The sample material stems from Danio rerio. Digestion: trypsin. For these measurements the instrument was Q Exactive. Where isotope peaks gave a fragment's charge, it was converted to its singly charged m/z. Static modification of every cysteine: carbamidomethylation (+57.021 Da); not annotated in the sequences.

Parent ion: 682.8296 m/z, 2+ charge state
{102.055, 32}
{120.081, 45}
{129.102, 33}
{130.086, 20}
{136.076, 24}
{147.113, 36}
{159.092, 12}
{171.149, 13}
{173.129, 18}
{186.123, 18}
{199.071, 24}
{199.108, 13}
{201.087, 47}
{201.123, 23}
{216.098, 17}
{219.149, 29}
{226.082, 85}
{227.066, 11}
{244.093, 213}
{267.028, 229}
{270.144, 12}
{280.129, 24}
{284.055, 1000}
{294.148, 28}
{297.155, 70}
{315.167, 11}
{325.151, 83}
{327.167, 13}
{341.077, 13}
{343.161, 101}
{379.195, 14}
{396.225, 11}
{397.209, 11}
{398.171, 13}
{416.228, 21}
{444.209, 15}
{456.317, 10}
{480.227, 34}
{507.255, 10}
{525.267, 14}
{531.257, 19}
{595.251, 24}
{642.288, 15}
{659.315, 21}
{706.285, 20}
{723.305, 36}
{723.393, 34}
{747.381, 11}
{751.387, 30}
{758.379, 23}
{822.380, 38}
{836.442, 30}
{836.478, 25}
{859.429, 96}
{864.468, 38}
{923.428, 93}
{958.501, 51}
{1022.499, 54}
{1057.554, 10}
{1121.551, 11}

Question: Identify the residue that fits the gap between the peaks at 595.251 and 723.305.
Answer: The distance between the peaks is 128.054, which fits the residue mass of glutamine (Q), 128.059.

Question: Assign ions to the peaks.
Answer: 147.113 (y1 +K); 294.148 (y2 +M[+15.9949]); 480.227 (y3 +W); 595.251 (y4 +D); 723.305 (y5 +Q); 822.380 (y6 +V); 923.428 (y7 +T); 1022.499 (y8 +V); 244.093 (b2 +EN); 343.161 (b3 +V); 129.102 (y1-H2O); 130.086 (y1-NH3); 416.228 (y3-CH4SO); 531.257 (y4-CH4SO); 659.315 (y5-CH4SO); 706.285 (y5-NH3); 758.379 (y6-CH4SO); 859.429 (y7-CH4SO); 958.501 (y8-CH4SO); 226.082 (b2-H2O); 227.066 (b2-NH3); 325.151 (b3-H2O); 525.267 (b5-H2O); 102.055 (a1); 216.098 (a2); 315.167 (a3); 444.209 (int TVQD); 159.092 (immonium W)

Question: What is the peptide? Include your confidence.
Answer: ENVVTVQDWM[+15.9949]K
Est. probability: 0.99

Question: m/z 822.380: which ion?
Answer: That peak, m/z 822.380, is y6: the last 6 residues (VQDWMK), charge 1+.

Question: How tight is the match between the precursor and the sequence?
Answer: Error in ppm: +0.3 (calculated m/z 682.8294).